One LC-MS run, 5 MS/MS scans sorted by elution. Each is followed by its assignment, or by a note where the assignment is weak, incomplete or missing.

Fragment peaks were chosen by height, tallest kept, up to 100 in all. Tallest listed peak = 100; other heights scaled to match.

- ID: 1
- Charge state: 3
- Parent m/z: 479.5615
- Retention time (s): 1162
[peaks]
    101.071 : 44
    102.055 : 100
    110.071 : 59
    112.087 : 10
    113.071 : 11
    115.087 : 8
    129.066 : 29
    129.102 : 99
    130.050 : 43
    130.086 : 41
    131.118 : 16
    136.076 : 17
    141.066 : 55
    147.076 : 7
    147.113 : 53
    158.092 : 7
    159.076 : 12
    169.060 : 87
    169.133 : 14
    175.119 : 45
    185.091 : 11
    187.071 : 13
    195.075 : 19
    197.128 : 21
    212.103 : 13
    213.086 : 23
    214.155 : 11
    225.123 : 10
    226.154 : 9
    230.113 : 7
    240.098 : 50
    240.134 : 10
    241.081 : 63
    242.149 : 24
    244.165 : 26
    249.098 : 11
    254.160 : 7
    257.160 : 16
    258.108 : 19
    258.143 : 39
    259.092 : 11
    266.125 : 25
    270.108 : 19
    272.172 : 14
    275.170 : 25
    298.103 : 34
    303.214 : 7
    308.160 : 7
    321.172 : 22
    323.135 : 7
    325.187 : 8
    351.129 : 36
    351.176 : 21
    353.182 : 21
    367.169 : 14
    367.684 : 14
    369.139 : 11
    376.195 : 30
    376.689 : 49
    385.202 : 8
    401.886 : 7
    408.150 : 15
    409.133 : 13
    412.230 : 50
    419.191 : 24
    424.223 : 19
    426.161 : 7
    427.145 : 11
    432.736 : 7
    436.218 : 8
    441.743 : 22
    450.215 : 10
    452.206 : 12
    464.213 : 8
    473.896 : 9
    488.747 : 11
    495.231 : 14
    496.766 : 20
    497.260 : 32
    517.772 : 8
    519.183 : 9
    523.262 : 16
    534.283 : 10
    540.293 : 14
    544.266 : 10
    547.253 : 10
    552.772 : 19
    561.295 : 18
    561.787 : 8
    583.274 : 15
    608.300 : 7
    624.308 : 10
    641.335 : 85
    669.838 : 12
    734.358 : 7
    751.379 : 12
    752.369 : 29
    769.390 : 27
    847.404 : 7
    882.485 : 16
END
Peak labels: 147.113 is y1 +K | 275.170 is y2 +Q | 412.230 is y3 +H | 540.293 is y4 +Q | 641.335 is y5 +T | 321.172 is y5^2 | 769.390 is y6 +Q | 385.202 is y6^2 | 882.485 is y7 +L | 441.743 is y7^2 | 187.071 is b2 +EG | 427.145 is b4 +EE[Dehydrated] | 129.102 is y1-18 | 130.086 is y1-17 | 257.160 is y2-18 | 258.143 is y2-17 | 523.262 is y4-17 | 624.308 is y5-17 | 751.379 is y6-18 | 752.369 is y6-17 | 376.195 is y6-18^2 | 376.689 is y6-17^2 | 432.736 is y7-18^2 | 496.766 is y8-18^2 | 497.260 is y8-17^2 | 552.772 is y9-17^2 | 169.060 is b2-18 | 298.103 is b3-18 | 409.133 is b4-18 | 102.055 is a1 | 159.076 is a2 | 212.103 is E[Dehydrated]Q-28 internal | 213.086 is EE[Dehydrated]-28 internal | 214.155 is QL-28 internal | 230.113 is QT internal | 240.098 is E[Dehydrated]Q internal | 241.081 is EE[Dehydrated] internal | 242.149 is QL internal | 266.125 is QH internal | 351.129 is EE[Dehydrated]Q-18 internal | 353.182 is E[Dehydrated]QL internal | 369.139 is EE[Dehydrated]Q internal | 426.161 is GEE[Dehydrated]Q internal | 495.231 is QTQH internal | 101.071 is Q immonium | 110.071 is H immonium
Sequence: EGEE[Dehydrated]QLQTQHQK
Conf.: 75%
Alternatives: EGE[Dehydrated]EQLQTQHQK (10%)
The fragments leave the site open.

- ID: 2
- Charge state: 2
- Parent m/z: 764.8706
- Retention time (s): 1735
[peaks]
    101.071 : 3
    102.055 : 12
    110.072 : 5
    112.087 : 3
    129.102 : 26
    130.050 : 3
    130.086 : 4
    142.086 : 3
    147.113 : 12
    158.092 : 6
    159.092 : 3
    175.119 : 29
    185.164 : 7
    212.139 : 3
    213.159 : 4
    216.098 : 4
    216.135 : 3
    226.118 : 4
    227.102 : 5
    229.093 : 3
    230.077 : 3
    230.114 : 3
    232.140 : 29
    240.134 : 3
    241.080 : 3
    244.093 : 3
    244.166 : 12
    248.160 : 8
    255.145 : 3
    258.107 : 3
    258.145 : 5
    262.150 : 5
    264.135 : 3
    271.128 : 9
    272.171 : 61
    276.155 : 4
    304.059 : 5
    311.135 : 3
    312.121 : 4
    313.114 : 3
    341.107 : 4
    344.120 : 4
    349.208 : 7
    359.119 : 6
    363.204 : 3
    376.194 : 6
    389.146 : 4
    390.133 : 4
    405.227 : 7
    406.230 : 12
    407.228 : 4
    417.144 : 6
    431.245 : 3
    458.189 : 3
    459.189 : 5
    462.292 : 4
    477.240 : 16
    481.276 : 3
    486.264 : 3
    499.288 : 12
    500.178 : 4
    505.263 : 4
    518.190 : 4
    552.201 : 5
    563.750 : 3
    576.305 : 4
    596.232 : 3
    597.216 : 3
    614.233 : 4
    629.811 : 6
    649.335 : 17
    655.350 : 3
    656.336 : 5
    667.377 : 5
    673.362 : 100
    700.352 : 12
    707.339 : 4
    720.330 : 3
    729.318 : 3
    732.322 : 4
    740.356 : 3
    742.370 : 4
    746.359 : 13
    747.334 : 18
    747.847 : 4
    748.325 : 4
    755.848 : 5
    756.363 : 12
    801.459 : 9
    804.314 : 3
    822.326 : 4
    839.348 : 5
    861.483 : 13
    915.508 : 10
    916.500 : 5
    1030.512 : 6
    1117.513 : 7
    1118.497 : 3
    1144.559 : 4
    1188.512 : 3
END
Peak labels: 175.119 is y1 +R | 262.150 is y2 +S | 376.194 is y3 +N | 477.240 is y4 +T | 576.305 is y5 +V | 673.362 is y6 +P | 801.459 is y7 +K | 915.508 is y8 +N | 1030.512 is y9 +D | 1144.559 is y10 +N | 629.811 is y11^2 +N | 142.086 is b1 +[Formyl]-L | 271.128 is b2 +E | 614.233 is b5 +NND | 158.092 is y1-17 | 655.350 is y6-18 | 656.336 is y6-17 | 596.232 is b5-18 | 597.216 is b5-17 | 839.348 is b7-17 | 756.363 is precursor-17^2 | 344.120 is NND internal | 102.055 is E immonium | 112.087 is R-17 immonium
Sequence: [Formyl]-LENNDNKPVTNSR
Conf.: 90%

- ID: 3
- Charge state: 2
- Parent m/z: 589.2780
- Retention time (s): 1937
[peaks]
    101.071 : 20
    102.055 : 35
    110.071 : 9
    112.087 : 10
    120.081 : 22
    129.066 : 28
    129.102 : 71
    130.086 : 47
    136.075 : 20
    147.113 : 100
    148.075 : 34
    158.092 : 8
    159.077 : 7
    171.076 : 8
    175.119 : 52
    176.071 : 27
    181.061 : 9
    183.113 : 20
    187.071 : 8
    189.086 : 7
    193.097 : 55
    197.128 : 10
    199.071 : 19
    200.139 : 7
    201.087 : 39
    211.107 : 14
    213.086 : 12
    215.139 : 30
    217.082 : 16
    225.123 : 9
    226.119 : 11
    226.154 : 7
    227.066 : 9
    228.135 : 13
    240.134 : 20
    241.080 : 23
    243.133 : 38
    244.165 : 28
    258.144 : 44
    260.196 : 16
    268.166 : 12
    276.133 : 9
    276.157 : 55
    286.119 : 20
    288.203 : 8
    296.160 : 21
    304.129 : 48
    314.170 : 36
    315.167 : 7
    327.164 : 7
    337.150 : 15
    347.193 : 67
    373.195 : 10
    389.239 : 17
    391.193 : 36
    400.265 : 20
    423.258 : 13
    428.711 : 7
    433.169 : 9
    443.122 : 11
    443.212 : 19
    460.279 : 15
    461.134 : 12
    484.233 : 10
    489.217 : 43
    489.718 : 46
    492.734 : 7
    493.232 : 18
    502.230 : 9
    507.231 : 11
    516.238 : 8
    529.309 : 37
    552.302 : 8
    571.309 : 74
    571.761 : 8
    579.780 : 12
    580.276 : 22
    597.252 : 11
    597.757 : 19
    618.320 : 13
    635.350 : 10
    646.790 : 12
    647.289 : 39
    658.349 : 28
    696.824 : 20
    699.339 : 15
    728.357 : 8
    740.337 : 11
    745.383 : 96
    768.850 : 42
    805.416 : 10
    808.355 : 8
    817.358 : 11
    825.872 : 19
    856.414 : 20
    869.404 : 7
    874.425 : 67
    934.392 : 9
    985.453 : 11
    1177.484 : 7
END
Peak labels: 147.113 is y1 +K | 244.165 is y2 +P | 400.265 is y3 +R | 529.309 is y4 +E | 658.349 is y5 +E | 745.383 is y6 +S | 373.195 is y6^2 | 874.425 is y7 +E | 176.071 is b1 +[Formyl]-F | 304.129 is b2 +Q | 433.169 is b3 +E | 934.392 is b7 | 129.102 is y1-18 | 130.086 is y1-17 | 226.154 is y2-18 | 728.357 is y6-17 | 856.414 is y7-18 | 428.711 is y7-18^2 | 985.453 is y8-17 | 493.232 is y8-17^2 | 286.119 is b2-18 | 148.075 is a1 | 276.133 is a2 | 580.276 is precursor-18^2 | 101.071 is Q immonium | 102.055 is E immonium | 112.087 is R-17 immonium | 120.081 is F immonium
Sequence: [Formyl]-FQESEERPK
Conf.: 90%

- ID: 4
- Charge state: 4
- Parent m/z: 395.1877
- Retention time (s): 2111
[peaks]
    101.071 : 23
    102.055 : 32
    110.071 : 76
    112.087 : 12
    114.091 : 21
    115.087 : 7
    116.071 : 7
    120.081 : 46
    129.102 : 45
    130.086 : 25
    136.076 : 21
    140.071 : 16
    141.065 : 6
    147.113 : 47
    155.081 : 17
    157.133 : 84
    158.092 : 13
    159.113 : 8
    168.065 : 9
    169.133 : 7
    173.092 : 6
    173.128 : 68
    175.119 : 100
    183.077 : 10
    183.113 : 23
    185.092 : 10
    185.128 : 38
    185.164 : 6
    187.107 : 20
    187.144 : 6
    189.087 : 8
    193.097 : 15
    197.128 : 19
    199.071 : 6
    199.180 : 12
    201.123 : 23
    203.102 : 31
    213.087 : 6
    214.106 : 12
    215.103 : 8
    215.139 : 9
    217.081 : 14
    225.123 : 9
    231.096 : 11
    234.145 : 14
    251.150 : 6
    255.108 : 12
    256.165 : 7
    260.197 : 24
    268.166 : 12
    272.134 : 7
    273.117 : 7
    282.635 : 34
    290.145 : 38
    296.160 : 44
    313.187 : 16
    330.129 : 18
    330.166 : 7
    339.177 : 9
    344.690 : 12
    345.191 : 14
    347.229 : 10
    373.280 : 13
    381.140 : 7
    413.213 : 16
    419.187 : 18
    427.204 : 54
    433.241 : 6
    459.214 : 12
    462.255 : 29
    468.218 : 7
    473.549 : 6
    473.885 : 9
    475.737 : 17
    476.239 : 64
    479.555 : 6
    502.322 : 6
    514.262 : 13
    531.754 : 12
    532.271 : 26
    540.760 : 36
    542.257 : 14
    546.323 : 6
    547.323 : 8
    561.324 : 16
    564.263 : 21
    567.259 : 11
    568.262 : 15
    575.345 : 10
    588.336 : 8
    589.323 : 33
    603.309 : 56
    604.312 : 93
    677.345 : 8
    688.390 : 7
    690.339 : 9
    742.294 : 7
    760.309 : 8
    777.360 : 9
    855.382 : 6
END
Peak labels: 175.119 is y1 +R | 290.145 is y2 +D | 427.204 is y3 +H | 214.106 is y3^2 | 564.263 is y4 +H | 282.635 is y4^2 | 677.345 is y5 +L | 339.177 is y5^2 | 468.218 is y7^2 +EE | 479.555 is y11^3 | 413.213 is b3 +[Formyl]-LDR | 542.257 is b4 +E | 158.092 is y1-17 | 272.134 is y2-18 | 273.117 is y2-17 | 459.214 is y7-18^2 | 567.259 is b9-18^2 | 114.091 is a1 | 514.262 is a4 | 102.055 is E immonium | 110.071 is H immonium | 112.087 is R-17 immonium
Sequence: [Formyl]-LDRETEELHHDR
Conf.: 85%

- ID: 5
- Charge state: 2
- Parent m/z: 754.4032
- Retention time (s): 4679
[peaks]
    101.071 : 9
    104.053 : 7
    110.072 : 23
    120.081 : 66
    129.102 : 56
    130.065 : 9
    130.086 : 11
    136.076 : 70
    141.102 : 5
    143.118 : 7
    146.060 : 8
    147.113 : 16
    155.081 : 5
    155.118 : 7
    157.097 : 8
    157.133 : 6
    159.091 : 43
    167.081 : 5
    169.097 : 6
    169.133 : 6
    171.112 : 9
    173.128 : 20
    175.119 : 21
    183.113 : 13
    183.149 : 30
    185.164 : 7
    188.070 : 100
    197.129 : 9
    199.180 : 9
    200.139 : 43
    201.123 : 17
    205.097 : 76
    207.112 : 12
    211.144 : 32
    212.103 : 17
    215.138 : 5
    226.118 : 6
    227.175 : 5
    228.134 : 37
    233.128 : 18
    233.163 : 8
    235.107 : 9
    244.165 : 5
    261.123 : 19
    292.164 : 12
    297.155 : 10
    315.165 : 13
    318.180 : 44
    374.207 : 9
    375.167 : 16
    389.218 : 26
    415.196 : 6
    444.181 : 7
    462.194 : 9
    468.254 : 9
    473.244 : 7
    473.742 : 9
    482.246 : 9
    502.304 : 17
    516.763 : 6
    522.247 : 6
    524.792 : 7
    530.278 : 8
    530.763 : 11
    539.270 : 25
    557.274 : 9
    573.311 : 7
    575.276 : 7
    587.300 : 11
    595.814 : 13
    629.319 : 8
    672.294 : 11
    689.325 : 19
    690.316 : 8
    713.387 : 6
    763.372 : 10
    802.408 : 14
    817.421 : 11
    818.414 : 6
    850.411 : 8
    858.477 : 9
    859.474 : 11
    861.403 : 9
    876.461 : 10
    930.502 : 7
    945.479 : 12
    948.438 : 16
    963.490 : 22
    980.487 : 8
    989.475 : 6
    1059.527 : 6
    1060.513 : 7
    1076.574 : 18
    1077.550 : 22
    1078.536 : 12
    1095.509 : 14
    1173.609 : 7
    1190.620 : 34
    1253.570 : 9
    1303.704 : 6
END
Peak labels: 205.097 is y1 +W | 318.180 is y2 +L | 211.144 is b2 +IP | 374.207 is b3 +Y | 502.304 is b4 +K | 876.461 is b7 +PNY | 963.490 is b8 +S | 482.246 is b8^2 | 1076.574 is b9 +L | 1190.620 is b10 +N | 595.814 is b10^2 | 1303.704 is b11 +L | 415.196 is y3-17 | 989.475 is y8-17 | 945.479 is b8-18 | 473.244 is b8-18^2 | 473.742 is b8-17^2 | 530.278 is b9-17^2 | 587.300 is b10-17^2 | 183.149 is a2 | 297.155 is SLN-18 internal | 315.165 is SLN internal | 375.167 is PNY internal | 389.218 is PYK internal | 689.325 is PNYSLN internal | 763.372 is PYKPNY internal | 136.076 is Y immonium | 159.091 is W immonium
Sequence: IPYKPNYSLNLW
Conf.: 99%

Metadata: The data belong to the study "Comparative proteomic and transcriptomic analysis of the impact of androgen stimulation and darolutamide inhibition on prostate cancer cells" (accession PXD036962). Organism: Homo sapiens. Androgen-sensitive VCaP prostate cancer cells were stimulated with the synthetic androgen R1881 and treated with the AR antagonist darolutamide, and profiled by label-free proteomics at two time points. The study compares protein responses with transcript responses to androgen stimulation and AR inhibition. Conditions of this sample: strain: VCaP; material: prostate cancer cell line. The digestion used trypsin. Instrument and fragmentation method: Q Exactive Plus, HCD.